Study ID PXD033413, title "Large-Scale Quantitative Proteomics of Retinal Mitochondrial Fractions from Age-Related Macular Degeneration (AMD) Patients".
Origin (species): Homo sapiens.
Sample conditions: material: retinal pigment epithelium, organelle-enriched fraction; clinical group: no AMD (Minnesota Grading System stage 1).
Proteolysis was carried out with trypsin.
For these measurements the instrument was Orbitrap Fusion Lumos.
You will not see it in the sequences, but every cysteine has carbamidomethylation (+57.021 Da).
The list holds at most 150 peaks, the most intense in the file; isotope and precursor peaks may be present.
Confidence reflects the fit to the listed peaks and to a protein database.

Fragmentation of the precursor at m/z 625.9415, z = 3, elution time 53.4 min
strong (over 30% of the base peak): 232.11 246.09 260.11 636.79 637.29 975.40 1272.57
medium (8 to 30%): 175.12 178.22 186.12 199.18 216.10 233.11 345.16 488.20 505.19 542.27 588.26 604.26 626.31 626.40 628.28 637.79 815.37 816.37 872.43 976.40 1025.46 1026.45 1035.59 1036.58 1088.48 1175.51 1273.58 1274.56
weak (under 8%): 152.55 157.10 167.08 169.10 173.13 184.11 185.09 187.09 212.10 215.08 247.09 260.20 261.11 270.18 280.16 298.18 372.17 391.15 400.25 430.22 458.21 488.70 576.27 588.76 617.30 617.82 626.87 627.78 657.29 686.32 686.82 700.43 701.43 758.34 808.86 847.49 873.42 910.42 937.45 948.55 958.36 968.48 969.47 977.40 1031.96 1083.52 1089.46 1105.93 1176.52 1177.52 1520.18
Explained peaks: a(2) 232.11; y(11)^2 636.79; y(11) 1272.57; y(11)^2+i 637.29; int(MN) 246.09; y(8) 975.40; b(2) 260.11; y(11)+i 1273.58; y(7) 815.37; y(4) 542.27; y(11)^2+2i 637.79; y(8)+i 976.40; y(10) 1175.51; y(9) 1088.48; a(2)+i 233.11; int(VMN) 345.16; b(5) 604.26; y(7)+i 816.37; b(4) 505.19; y(1) 175.12; y(11)-NH3^2 628.28; y(8)^2 488.20; y(10)^2 588.26; y(8)+2i 977.40; y(10)+i 1176.52; y(11)-H2O^2 627.78; int(PS) 185.09; y(8)^2+i 488.70; b(3) 391.15; y(12)^2 686.32; y(10)+2i 1177.52; int(PS-H2O) 167.08; y(12)^2+i 686.82; int(PSL-H2O) 280.16; int(MN)+i 247.09; int(PS-CO) 157.10; b(2)+i 261.11; y(5) 657.29; y(6) 758.34; y(8)-NH3 958.36; y(10)^2+i 588.76; int(PSL) 298.18; y(14)^2 808.86
Putative peptide: CVMNVPSLCGTDHTER, confident
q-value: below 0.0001 | Protein match: Protein kinase C beta type (PRKCB, P05771) | Organism: Homo sapiens | Order not fixed by the main ion series: C1-V2, H13-E15